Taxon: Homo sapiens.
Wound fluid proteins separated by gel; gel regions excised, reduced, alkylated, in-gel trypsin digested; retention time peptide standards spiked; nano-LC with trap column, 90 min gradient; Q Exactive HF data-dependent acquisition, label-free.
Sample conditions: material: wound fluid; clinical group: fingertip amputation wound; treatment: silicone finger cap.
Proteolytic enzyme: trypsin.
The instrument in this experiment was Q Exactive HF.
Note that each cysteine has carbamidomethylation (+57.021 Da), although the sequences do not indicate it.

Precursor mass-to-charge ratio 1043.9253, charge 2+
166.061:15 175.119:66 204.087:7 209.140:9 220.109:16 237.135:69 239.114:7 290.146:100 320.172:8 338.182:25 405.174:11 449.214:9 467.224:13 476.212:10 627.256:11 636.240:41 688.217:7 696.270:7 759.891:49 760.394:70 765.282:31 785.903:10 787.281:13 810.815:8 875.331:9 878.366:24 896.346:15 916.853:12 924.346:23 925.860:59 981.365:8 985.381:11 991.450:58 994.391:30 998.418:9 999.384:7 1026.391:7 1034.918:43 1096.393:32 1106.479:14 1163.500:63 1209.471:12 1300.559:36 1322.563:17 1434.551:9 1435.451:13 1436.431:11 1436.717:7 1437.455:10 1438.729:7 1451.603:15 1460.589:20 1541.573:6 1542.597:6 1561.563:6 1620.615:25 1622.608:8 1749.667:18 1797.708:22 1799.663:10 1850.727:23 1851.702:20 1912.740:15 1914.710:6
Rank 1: VHTECCHGDLLECADDR
Certainty: confident
Error: +2.8 ppm
Explained intensity: 76%
Bond coverage: 16 of 16
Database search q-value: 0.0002
Protein: Albumin (ALB, P02768)
Measured neutral mass: 2085.836 Da
Ions assigned: y1 +R (175.119) | y2 +D (290.146) | y3 +D (405.174) | y4 +A (476.212) | y5 +C (636.240) | y6 +E (765.282) | y7 +L (878.366) | y8 +L (991.450) | y9 +D (1106.479) | y10 +G (1163.500) | y11 +H (1300.559) | y12 +C (1460.589) | y13 +C (1620.615) | y13++ (810.815) | y14 +E (1749.667) | y14++ (875.331) | y15 +T (1850.727) | y15++ (925.860) | y16++ +H (994.391) | b2 +VH (237.135) | b3 +T (338.182) | b4 +E (467.224) | b5 +C (627.256) | b6 +C (787.281) | b7 +H (924.346) | b8 +G (981.365) | b9 +D (1096.393) | b10 +L (1209.471) | b11 +L (1322.563) | b12 +E (1451.603) | b15 +CAD (1797.708) | b16 +D (1912.740) | y15-H2O++ (916.853) | y16-H2O++ (985.381) | b3-H2O (320.172) | b4-H2O (449.214) | a2 (209.140) | a7 (896.346) | p-H2O++ (1034.918) | internal HT (239.114)